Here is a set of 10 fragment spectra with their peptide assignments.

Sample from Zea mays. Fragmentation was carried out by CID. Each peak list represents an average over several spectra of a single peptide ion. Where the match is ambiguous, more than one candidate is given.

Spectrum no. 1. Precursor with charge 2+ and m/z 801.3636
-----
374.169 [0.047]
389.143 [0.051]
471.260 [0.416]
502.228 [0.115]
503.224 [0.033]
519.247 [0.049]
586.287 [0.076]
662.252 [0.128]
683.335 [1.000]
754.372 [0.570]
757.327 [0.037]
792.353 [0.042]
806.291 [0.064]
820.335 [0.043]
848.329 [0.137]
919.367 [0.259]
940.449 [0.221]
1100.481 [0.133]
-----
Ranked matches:
#1 LMEQC[Carbamidomethyl]WAPDPAQR, near certain, 99%
Modified residues: carbamidomethylation on C5; Chemical formula: C68H104N20O21S2
Marked peaks:
683.34: y6
754.37: y7
471.26: y4
919.37: b7
940.45: y8
848.33: b6
1100.48: y9
662.25: b5
502.23: b4
586.29: y5
389.14: int. MEQ
374.17: b3
820.34: a6
792.35: precursor-18(2+)
503.22: b4 iso1

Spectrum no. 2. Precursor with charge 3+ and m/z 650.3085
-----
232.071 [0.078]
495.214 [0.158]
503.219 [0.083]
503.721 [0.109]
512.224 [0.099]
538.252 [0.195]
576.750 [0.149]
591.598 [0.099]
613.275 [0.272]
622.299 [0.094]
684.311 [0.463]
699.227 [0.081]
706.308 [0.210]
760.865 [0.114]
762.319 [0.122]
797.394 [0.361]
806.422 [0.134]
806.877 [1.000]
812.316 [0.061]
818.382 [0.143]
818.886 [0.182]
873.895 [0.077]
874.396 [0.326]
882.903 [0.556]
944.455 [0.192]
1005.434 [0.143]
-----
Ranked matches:
#1 NPHDIEPAMFLATSYDK, very likely, 90%
Modified residues: none; Chemical formula: C87H129N21O28S
Marked peaks:
684.31: y6
797.39: y7
874.40: b8
613.28: y5
706.31: b6
538.25: y9(2+)
944.46: y8
495.21: int. HDIE
576.75: b10(2+)
1005.43: b9
512.22: y4
622.30: y11(2+)
503.22: b9(2+)

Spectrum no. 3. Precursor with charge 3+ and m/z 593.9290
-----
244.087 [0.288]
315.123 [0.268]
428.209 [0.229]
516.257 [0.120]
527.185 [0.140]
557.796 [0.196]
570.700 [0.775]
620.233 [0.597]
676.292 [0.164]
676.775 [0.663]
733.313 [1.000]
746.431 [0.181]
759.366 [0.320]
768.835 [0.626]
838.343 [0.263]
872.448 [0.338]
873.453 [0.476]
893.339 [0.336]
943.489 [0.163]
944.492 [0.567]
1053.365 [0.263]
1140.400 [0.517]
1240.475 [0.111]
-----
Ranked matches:
#1 NEALLVSC[Carbamidomethyl]C[Carbamidomethyl]GC[Carbamidomethyl]FHGR, near certain, 99%
Modified residues: carbamidomethylation on C8, carbamidomethylation on C9 and carbamidomethylation on C11; Chemical formula: C72H114N24O23S3
Marked peaks:
733.31: y6
570.70: y9(2+)
676.78: y11(2+)
768.84: y13(2+)
620.23: y10(2+)
1140.40: y9
893.34: y7
244.09: b2
315.12: b3
1053.37: y8
428.21: b4
676.29: y5
527.19: y8(2+)
516.26: y4

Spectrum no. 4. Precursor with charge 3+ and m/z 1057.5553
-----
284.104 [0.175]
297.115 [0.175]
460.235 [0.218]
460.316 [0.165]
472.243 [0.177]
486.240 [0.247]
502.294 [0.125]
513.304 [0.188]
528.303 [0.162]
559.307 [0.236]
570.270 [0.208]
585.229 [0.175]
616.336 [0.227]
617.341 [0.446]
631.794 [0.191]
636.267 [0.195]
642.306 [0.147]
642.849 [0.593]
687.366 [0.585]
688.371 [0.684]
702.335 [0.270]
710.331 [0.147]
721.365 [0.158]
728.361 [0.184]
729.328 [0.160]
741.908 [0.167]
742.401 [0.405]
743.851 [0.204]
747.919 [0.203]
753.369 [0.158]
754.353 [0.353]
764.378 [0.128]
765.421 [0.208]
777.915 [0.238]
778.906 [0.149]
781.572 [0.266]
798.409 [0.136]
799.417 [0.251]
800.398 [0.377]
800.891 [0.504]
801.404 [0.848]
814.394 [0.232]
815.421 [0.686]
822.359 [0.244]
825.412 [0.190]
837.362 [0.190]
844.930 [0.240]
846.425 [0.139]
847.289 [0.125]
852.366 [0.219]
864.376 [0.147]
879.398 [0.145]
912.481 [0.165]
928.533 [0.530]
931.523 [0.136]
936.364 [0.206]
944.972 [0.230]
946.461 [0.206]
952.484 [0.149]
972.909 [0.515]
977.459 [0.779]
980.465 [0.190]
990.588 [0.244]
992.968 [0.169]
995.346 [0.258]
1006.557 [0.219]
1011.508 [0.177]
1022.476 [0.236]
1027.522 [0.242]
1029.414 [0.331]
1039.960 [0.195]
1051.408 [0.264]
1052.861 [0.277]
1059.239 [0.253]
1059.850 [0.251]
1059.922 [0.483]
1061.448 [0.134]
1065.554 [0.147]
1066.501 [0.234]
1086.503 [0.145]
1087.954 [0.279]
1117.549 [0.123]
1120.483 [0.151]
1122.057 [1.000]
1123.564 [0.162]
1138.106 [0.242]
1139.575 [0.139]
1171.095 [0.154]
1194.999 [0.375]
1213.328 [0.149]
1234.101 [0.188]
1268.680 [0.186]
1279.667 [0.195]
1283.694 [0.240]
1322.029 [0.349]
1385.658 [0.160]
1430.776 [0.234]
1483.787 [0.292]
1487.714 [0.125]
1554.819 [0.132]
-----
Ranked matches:
#1 M[Oxidation]YPEVDLIGGNVVTIAQAQNLIQAGVDGLR, very likely, 90%
Modified residues: oxidation on M1; Chemical formula: C138H228N38O45S
Marked peaks:
977.46: b8
815.42: y8
687.37: y7
928.53: y9
1283.69: y12
559.31: y5
1430.78: y28(2+)
616.34: y6
460.24: y4
636.27: b5
741.91: y14(2+)
1385.66: b13-18
864.38: b7
798.41: y8-17
1487.71: b14-17

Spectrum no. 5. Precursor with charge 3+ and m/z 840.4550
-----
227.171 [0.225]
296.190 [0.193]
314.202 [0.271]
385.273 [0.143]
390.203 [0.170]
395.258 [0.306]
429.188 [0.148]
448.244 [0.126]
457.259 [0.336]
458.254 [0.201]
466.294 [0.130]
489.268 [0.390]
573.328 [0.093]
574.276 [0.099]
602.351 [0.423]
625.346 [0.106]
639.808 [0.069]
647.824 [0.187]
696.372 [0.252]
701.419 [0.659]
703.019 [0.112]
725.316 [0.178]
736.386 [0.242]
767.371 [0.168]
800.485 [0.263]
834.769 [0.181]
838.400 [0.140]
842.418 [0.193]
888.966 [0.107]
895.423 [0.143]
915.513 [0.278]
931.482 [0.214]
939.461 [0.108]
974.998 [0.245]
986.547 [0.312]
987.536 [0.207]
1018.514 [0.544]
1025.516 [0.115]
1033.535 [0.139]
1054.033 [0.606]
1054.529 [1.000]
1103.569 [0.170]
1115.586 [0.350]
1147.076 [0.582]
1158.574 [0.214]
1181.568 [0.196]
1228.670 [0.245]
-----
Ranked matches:
#1 LLSVASSSQILYVGDHIYGDILR, very likely, 90%
Modified residues: none; Chemical formula: C114H183N29O35
Marked peaks:
1054.53: y19(2+) iso1
1054.03: y19(2+)
1147.08: y21(2+)
1018.51: y18(2+)
986.55: b10
395.26: b4-18
314.20: b3
975.00: y17(2+)
736.39: y6
227.17: b2
1158.57: y10
931.48: y16(2+)
987.54: b10 iso1
296.19: b3-18
834.77: precursor-17(3+)
1103.57: y20(2+)
466.29: b5-18
573.33: y5

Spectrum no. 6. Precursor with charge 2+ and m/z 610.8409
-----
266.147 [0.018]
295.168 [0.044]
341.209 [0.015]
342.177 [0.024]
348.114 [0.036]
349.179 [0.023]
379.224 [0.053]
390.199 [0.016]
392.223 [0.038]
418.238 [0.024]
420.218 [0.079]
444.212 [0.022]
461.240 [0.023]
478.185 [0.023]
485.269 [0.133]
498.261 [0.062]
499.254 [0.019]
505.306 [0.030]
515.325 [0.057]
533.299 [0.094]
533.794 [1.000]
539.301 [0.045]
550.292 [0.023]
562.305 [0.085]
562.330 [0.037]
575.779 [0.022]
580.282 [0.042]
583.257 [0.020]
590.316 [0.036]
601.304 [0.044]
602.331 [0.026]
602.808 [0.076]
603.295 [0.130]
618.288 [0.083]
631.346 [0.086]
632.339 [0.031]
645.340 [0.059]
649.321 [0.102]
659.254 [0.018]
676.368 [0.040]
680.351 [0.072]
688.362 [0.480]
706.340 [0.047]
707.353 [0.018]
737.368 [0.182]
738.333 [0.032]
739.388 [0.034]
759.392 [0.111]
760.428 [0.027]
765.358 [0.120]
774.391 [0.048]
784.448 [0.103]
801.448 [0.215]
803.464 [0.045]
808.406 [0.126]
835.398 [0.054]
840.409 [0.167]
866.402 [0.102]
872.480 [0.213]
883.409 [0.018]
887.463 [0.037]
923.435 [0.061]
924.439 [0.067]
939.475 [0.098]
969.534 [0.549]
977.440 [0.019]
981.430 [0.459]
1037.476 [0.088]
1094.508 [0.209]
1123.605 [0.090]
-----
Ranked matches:
#1 PGPPALGGIANTR, near certain, 99%
Modified residues: none; Chemical formula: C53H89N17O16
Marked peaks:
533.79: y11(2+)
969.53: y10
688.36: y7
801.45: y8
872.48: y9
485.27: y10(2+)
533.30: b6
1123.61: y12
631.35: y6
562.31: y12(2+)
420.22: b5
379.22: int. PPAL
392.22: y8-18(2+)
562.33: a7
590.32: b7
632.34: y6 iso1
505.31: a6
760.43: b9
349.18: b4
461.24: y4
444.21: y4-17
266.15: int. PPA
390.20: y3
341.21: int. LGGI

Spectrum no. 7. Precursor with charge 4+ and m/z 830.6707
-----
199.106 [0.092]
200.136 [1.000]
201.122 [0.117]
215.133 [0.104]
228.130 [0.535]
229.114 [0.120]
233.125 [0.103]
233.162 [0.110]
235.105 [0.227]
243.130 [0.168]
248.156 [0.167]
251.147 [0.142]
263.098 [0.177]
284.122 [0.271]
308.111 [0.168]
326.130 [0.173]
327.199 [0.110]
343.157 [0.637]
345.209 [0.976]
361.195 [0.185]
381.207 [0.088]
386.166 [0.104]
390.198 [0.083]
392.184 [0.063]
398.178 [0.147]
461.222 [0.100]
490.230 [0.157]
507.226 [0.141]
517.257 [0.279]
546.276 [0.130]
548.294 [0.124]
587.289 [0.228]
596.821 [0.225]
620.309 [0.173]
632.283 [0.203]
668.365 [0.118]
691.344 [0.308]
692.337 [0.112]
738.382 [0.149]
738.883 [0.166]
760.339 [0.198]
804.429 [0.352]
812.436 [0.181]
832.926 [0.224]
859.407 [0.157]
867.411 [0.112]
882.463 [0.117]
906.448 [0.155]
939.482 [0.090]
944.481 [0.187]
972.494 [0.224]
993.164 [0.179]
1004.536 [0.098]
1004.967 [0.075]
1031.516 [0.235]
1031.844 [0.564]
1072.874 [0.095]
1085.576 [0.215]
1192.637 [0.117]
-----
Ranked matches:
#1 NLDFLEMWRPFFQPYHLIIVQDGDPTK, near certain, 99%
Modified residues: none; Chemical formula: C157H227N37O41S
Marked peaks:
200.14: a2
345.21: y3
343.16: b3
1031.84: y25(3+) iso1
228.13: b2
517.26: y5
1031.52: y25(3+)
235.11: int. DF-28
972.49: y9
1085.58: y10
632.28: y6
760.34: y7
993.16: y24(3+)
263.10: int. DF
326.13: b3-17
243.13: int. LE
248.16: y2
859.41: y8
490.23: b4
906.45: y22(3+)
398.18: int. PYH
251.15: int. HL
548.29: int. RPFF
229.11: int. LD
668.37: y12(2+)
201.12: int. LD-28
327.20: y3-18
215.13: int. LE-28
199.11: int. PT
390.20: int. FLE

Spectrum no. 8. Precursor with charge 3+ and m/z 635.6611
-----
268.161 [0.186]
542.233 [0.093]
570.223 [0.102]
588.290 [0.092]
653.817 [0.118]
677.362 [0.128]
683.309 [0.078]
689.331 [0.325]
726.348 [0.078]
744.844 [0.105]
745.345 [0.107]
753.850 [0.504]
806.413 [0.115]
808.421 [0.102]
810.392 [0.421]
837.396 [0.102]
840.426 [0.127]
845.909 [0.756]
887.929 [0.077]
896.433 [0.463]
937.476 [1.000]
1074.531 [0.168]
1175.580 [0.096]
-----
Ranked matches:
#1 LTALEAMTHPYFQQVR, near certain, 99%
Modified residues: none; Chemical formula: C86H133N23O24S
Marked peaks:
937.48: y7
845.91: y14(2+)
753.85: y12(2+)
896.43: y15(2+)
810.39: y13(2+)
689.33: y11(2+)
268.16: b3-18
1074.53: y8
677.36: y5
840.43: y6
653.82: y10(2+)
745.35: y12-17(2+)
744.84: y12-18(2+)
837.40: y14-17(2+)
1175.58: y9
588.29: y9(2+)
887.93: y15-17(2+)

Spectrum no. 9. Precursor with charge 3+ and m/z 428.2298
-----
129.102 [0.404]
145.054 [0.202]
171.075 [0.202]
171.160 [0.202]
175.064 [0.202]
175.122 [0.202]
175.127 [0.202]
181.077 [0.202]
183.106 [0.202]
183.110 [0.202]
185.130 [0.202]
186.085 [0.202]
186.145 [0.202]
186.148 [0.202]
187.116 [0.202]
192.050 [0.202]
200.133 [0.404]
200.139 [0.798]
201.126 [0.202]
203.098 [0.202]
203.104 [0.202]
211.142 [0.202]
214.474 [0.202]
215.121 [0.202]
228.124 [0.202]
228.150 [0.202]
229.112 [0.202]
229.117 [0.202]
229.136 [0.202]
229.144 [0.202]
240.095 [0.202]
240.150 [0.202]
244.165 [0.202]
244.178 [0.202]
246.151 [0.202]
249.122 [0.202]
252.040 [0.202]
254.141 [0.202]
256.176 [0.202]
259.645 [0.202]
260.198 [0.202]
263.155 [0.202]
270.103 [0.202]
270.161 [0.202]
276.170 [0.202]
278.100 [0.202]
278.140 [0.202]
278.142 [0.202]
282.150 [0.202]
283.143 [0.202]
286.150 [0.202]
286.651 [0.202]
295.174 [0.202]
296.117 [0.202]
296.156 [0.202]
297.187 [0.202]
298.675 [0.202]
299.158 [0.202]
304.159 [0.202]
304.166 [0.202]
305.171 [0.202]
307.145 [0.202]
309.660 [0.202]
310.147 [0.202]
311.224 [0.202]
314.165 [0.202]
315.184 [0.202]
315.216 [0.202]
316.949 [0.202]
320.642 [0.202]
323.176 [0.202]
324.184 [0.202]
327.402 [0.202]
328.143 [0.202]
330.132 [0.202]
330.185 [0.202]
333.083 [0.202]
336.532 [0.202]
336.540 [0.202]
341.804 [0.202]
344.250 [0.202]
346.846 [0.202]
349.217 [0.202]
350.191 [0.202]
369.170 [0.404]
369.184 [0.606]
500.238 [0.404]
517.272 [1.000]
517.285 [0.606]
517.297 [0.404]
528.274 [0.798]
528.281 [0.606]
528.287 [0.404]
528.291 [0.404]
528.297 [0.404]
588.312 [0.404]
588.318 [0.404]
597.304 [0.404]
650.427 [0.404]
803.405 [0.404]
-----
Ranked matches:
#1 NLPGVDVANVER, very likely, 90%
Modified residues: none; Chemical formula: C54H91N17O19
Marked peaks:
517.27: y4
200.14: a2
528.27: y10(2+)
500.24: y4-17
588.31: y5
175.12: y1
286.15: y2-18
297.19: a3
304.16: y2

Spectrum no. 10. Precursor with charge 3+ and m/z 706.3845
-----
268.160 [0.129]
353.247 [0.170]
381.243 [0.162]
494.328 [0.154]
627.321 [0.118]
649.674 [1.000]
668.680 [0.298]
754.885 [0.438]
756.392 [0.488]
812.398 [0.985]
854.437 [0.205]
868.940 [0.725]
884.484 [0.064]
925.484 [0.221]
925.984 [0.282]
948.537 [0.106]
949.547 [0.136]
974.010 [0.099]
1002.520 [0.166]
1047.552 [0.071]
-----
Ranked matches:
#1 LGPLIDGSGLFYKPLQAGDR, very likely, 90%
Modified residues: none; Chemical formula: C97H153N25O28
Marked peaks:
649.67: y18(3+)
812.40: y15(2+)
868.94: y16(2+)
756.39: y7
754.89: y14(2+)
668.68: y19(3+)
925.98: y17(2+) iso1
925.48: y17(2+)
353.25: a4
1002.52: y19(2+)
381.24: b4
494.33: b5
268.16: b3
974.01: y18(2+)
1047.55: y9
884.48: y8